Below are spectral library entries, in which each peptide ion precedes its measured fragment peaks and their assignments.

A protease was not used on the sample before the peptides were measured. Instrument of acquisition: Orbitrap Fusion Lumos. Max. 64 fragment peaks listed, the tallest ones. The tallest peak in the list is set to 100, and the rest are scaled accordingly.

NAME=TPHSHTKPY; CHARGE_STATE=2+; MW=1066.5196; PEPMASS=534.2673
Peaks
110.071 Th / 8 imm. H
129.102 Th / 9
136.075 Th / 3 imm. Y
171.112 Th / 5 a2+
199.107 Th / 4 b2+
225.098 Th / 11 HS internal
226.154 Th / 2 KP internal
230.149 Th / 2 TK internal
235.118 Th / 2 PH internal
239.113 Th / 2 HT internal
279.133 Th / 96 y2+
287.147 Th / 2
296.152 Th / 3
314.135 Th / 2
318.155 Th / 4 b3-H2O+
335.672 Th / 4
336.165 Th / 6 b3+
344.144 Th / 2 HSH-H2O internal
349.197 Th / 5 HTK-H2O internal
353.683 Th / 2
362.154 Th / 2 HSH internal
366.685 Th / 2 y6++
367.208 Th / 7 HTK internal
407.227 Th / 4 y3+
412.712 Th / 2
417.203 Th / 2
423.196 Th / 2 b4+
436.227 Th / 4
439.244 Th / 2
445.192 Th / 3
452.733 Th / 2
454.238 Th / 6 SHTK internal
463.202 Th / 3 HSHT internal
474.736 Th / 4 y8-H2O++
502.760 Th / 2
508.274 Th / 3 y4+
525.762 Th / 2
527.930 Th / 6
528.262 Th / 6
528.592 Th / 3
542.246 Th / 2 b5-H2O+
555.276 Th / 2
560.256 Th / 3 b5+
573.289 Th / 8
591.298 Th / 21
599.267 Th / 2
617.278 Th / 2
643.295 Th / 3 b6-H2O+
645.334 Th / 8 y5+
661.304 Th / 6 b6+
688.353 Th / 16 PHSHTK internal
727.360 Th / 2
732.366 Th / 14 y6+
745.371 Th / 4
771.387 Th / 10 b7-H2O+
789.398 Th / 25 b7+
842.425 Th / 5
851.415 Th / 23 y7-H2O+
869.423 Th / 100 y7+
886.447 Th / 5 b8+
966.475 Th / 20 y8+
1023.494 Th / 10
1049.512 Th / 17
1067.523 Th / 50 parent+
//
Reliability: 0.99